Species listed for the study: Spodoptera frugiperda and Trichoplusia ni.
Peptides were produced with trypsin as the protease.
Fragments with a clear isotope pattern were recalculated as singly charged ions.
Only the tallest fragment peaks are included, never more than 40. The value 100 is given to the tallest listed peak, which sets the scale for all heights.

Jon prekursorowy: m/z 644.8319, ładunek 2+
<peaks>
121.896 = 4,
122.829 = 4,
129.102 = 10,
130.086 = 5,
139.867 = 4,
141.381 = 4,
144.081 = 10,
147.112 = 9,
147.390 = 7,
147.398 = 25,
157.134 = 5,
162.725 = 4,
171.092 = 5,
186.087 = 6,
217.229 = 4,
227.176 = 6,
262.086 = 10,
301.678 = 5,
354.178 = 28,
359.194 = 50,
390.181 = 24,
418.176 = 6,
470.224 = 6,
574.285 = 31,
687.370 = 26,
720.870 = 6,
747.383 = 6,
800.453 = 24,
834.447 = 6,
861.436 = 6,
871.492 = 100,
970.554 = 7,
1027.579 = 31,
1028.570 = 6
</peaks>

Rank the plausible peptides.
GGM[+15.9949]GVALLSQPDK, very strong, 99%

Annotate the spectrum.
147.112	y1
359.194	y3
574.285	y5
687.370	y6
800.453	y7
871.492	y8
970.554	y9
1027.579	y10
262.086	b3
418.176	b5
129.102	y1-H2O
130.086	y1-NH3
470.224	y4-NH3
354.178	b5-CH4SO
390.181	a5
227.176	int(LL)

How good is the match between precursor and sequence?
Compared with the calculated m/z (644.8319), the error amounts to 0.0 ppm.